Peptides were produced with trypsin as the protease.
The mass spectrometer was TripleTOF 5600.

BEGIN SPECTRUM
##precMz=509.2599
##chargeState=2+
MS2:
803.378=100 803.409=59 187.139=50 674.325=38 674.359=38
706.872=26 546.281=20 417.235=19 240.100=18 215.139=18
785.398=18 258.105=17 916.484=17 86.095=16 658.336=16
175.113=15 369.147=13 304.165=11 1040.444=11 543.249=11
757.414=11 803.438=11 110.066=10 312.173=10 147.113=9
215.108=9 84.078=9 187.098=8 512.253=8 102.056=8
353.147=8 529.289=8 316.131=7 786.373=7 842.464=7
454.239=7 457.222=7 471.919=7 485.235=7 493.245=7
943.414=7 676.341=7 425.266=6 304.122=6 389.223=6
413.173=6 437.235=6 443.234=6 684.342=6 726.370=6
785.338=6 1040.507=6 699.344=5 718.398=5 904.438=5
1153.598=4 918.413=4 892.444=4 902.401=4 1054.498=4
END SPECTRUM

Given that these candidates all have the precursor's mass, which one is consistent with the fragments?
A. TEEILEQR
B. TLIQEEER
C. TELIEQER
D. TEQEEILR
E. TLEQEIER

E - TLEQEIER. Number of matched b and y ions: 1 for A, 4 for B, 3 for C, 1 for D and 6 for E.

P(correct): 0.98
Marked peaks: 803.378 = y(6), 674.359 = y(5), 546.281 = y(4), 215.139 = b(2), 785.398 = y(6)-H2O, 916.484 = y(7), 86.095 = imm L/I, 304.165 = y(2), 102.056 = imm E, 786.373 = y(6)-NH3, 454.239 = b(4)-H2O